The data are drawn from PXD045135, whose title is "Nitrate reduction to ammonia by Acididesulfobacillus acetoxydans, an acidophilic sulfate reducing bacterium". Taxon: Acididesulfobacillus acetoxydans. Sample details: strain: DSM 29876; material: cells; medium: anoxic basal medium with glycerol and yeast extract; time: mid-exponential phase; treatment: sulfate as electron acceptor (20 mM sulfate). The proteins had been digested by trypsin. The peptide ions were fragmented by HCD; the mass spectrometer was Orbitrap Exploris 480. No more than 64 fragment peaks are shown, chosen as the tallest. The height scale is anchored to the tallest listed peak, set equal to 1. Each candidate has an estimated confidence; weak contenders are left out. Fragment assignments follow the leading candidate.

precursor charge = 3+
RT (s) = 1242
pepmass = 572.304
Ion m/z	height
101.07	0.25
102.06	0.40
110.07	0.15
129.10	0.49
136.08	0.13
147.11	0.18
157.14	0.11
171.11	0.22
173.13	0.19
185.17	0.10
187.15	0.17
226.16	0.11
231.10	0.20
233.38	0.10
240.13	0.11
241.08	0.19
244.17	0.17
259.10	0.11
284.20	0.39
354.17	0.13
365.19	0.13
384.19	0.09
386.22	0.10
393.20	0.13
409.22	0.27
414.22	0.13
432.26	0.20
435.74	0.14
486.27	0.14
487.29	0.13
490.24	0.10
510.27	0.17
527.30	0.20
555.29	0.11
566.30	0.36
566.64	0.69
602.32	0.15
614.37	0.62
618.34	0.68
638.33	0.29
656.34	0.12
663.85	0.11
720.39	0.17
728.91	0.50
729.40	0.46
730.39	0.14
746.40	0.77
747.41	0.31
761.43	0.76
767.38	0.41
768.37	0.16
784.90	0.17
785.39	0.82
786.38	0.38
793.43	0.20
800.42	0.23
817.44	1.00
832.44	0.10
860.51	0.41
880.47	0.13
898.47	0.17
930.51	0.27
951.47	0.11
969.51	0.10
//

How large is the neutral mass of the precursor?
The m/z less the proton mass (1.00728), all multiplied by 3, is 1713.890 Da.

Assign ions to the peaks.
ion	m/z
imm(Q)	101.07
a1	102.06
y1-H2O	129.10
y1	147.11
a2	231.10
b2-H2O	241.08
b2	259.10
b3-H2O	354.17
y5-NH3++	365.19
b6-H2O++	384.19
b6++	393.20
y6++	409.22
y3	432.26
b4-H2O	510.27
internal-EIRQ	527.30
precursor-H2O+++	566.30
precursor-NH3+++	566.64
y4	618.34
b5-H2O	638.33
b5	656.34
y10-NH3++	663.85
y11-NH3++	720.39
y11++	728.91
y5	746.40
b6-H2O	767.38
b6-NH3	768.37
b12++	784.90
b6	785.39
y12++	793.43
y6-NH3	800.42
y6	817.44
b7-H2O	880.47
b7	898.47
y7	930.51
b8	969.51

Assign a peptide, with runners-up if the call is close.
1. EEIRQEIAQWREK (99%)